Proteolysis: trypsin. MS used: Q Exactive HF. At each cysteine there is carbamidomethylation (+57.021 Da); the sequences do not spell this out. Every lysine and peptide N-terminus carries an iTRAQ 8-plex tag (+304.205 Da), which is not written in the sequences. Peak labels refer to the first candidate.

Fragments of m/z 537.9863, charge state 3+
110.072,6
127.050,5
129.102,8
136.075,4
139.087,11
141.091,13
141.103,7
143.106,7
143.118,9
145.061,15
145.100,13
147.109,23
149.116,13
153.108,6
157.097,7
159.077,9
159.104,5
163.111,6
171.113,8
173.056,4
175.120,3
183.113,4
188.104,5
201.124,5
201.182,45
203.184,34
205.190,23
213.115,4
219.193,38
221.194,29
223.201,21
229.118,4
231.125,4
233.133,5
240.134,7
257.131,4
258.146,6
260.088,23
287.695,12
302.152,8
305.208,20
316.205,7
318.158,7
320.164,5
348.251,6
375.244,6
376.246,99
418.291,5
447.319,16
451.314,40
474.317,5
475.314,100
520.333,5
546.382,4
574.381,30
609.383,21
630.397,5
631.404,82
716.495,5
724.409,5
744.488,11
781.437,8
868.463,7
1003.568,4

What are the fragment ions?
- 451.314: y(1) +K
- 609.383: y(3) +AS
- 724.409: y(4) +D
- 781.437: y(5) +G
- 868.463: y(6) +S
- 376.246: b(1) +A
- 475.314: b(2) +V
- 574.381: b(3) +V
- 631.404: b(4) +G
- 744.488: b(5) +L
- 1003.568: b(8) +SGD
- 520.333: y(2)-H2O
- 348.251: a(1)
- 447.319: a(2)
- 546.382: a(3)
- 716.495: a(5)
- 127.050: SG-H2O internal
- 129.102: VG-CO internal
- 143.118: GL-CO internal
- 145.061: SG internal
- 157.097: VG internal
- 159.077: AS internal
- 171.113: GL internal
- 173.056: GD internal
- 183.113: LS-H2O internal
- 201.124: LS internal
- 260.088: SGD internal
- 305.208: tag ion

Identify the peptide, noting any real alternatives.
AVVGLSGDASK (near certain)